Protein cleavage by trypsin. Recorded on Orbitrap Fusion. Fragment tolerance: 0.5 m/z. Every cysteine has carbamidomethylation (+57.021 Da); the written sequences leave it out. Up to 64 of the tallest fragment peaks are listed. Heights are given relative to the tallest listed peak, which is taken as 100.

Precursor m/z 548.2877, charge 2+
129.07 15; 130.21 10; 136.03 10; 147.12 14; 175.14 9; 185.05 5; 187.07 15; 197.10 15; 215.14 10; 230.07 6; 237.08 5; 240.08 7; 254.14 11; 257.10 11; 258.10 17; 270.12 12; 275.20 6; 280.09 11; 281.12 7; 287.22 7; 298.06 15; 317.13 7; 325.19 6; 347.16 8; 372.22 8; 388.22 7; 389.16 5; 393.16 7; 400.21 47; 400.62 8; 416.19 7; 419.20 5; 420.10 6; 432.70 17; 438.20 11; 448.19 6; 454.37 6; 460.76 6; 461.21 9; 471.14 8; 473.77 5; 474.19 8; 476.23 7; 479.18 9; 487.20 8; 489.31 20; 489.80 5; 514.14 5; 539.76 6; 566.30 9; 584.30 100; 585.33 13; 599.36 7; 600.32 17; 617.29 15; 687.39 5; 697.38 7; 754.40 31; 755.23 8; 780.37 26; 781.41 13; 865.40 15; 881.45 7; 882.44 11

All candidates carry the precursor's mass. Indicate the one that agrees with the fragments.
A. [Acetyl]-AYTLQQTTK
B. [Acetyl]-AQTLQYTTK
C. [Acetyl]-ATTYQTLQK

C: [Acetyl]-ATTYQTLQK.

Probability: 0.99
Labelled peaks:
  129.07 y(1)-H2O
  136.03 imm. Y
  147.12 y(1)
  187.07 a(2)
  197.10 b(2)-H2O
  215.14 b(2)
  257.10 y(2)-H2O
  258.10 y(2)-NH3
  275.20 y(2)
  298.06 b(3)-H2O
  388.22 y(3)
  461.21 b(4)-H2O
  471.14 y(4)-H2O
  479.18 b(4)
  489.31 y(4)
  599.36 y(5)-H2O
  600.32 y(5)-NH3
  617.29 y(5)
  780.37 y(6)
  781.41 y(6) M+1
  881.45 y(7)